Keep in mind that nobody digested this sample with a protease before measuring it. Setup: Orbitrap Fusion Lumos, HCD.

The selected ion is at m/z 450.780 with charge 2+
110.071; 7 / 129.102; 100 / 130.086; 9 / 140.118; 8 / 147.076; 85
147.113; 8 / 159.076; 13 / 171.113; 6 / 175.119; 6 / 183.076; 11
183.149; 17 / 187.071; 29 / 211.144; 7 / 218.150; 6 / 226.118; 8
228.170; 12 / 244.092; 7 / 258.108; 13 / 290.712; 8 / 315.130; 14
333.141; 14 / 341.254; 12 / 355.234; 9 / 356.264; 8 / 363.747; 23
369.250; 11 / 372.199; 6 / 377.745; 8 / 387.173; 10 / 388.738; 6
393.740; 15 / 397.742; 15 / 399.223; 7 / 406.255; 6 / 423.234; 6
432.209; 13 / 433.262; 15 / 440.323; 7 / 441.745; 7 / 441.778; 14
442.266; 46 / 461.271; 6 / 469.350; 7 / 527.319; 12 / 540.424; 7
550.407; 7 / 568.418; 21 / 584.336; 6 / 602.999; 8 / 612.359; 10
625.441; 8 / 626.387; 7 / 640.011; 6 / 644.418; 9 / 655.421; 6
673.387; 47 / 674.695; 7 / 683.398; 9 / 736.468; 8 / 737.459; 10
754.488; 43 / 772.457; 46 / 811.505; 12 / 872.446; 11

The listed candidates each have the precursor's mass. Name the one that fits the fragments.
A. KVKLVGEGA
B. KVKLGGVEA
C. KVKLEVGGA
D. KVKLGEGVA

A; KVKLVGEGA. Per candidate, the matched b and y ions number 14 for A, 8 for B, 11 for C and 9 for D.

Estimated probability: 99%
Peak assignments: 147.076 y_2+; 159.076 int GE-CO; 187.071 int GE; 211.144 b_2-NH3+; 228.170 b_2+; 244.092 int GEG; 258.108 y_3-H2O+; 315.130 y_4-H2O+; 333.141 y_4+; 341.254 int VKL; 356.264 b_3+; 377.745 b_7++; 397.742 b_8-NH3++; 399.223 int LVGE; 406.255 b_8++; 432.209 y_5+; 440.323 int VKLV; 441.778 p-H2O++; 442.266 p-NH3++; 469.350 b_4+; 540.424 a_5+; 550.407 b_5-H2O+; 568.418 b_5+; 625.441 b_6+; 673.387 y_7+; 736.468 b_7-H2O+; 737.459 b_7-NH3+; 754.488 b_7+; 772.457 y_8+; 811.505 b_8+